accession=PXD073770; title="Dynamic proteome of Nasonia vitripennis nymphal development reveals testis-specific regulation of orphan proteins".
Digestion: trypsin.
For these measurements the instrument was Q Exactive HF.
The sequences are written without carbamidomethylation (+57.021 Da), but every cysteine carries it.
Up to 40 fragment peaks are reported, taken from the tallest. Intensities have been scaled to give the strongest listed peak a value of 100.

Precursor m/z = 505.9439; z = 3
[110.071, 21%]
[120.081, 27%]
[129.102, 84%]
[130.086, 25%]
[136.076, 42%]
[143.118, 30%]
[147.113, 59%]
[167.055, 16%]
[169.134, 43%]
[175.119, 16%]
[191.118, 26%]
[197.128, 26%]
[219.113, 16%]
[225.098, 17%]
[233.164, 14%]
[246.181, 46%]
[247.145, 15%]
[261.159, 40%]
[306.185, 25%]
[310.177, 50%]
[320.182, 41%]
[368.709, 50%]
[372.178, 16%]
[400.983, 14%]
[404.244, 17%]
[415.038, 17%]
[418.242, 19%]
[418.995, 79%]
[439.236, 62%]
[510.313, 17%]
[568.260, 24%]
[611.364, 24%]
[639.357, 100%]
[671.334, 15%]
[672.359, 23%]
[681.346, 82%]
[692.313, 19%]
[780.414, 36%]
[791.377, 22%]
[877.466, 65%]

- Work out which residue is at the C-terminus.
  That is lysine (K).

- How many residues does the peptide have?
  The peptide is 13 residues long.

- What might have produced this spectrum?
  RKPAGEPVLEEYK
Confidence in the match: firm

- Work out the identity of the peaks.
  {"y1-H2O": 129.102, "y1-NH3": 130.086, "immonium Y": 136.076, "y1": 147.113, "int(PV-CO)": 169.134, "int(PV)": 197.128, "b5-NH3++": 247.145, "y2": 310.177, "b6++": 320.182, "b7++": 368.709, "int(LEE)": 372.178, "b8++": 418.242, "y7++": 439.236, "b5": 510.313, "y4": 568.260, "a6": 611.364, "b6": 639.357, "y5": 681.346, "y6": 780.414, "y7": 877.466}